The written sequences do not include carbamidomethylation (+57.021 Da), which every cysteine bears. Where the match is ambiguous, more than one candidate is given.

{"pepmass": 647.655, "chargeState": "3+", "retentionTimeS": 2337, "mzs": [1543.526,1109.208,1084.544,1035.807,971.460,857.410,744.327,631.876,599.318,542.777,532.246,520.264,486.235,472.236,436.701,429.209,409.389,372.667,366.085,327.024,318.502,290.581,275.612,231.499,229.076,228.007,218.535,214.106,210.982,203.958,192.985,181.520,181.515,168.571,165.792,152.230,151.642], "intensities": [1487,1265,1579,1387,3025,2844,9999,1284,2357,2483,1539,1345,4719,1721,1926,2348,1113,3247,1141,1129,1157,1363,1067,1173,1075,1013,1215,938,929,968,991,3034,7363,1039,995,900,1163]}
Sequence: NM[+15.9949]RLPDEVLLPDNNRE - 90%
Modified residues: oxidation on M2
Backbone bonds with an ion: 5 of 15
Protein: Uncharacterized protein (CHLRE_12g509700v5, A8IKI6)
Position in protein: 383-398
Measured neutral mass: 1939.943 Da
Residues whose order the peaks leave open: N1-E7, P11-D12, N13-E16
Peaks accounted for: 744.327 is y6 | 486.235 is b8^2 | 372.667 is y6^2 | 971.460 is b8 | 857.410 is y7 | 542.777 is b9^2 | 599.318 is b10^2 | 429.209 is y7^2 | 436.701 is b7^2 | 1084.544 is b9 | 532.246 is y4

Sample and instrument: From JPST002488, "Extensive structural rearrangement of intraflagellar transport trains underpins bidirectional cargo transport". Organism of origin: Chlamydomonas reinhardtii. Sample conditions: strain: CC-4422 (dhc1b-3, mt+); genotype: dhc1b-3 temperature-sensitive dynein-2 heavy chain mutant; material: cilia; treatment: 34 °C for 10 hours, in situ DSSO cross-linking; medium: Tris-acetate-phosphate (TAP); extract: DSSO cross-linked peptides, size exclusion chromatography fraction; fraction: SEC C4. Digest: trypsin. The mass spectrometer was Orbitrap Eclipse.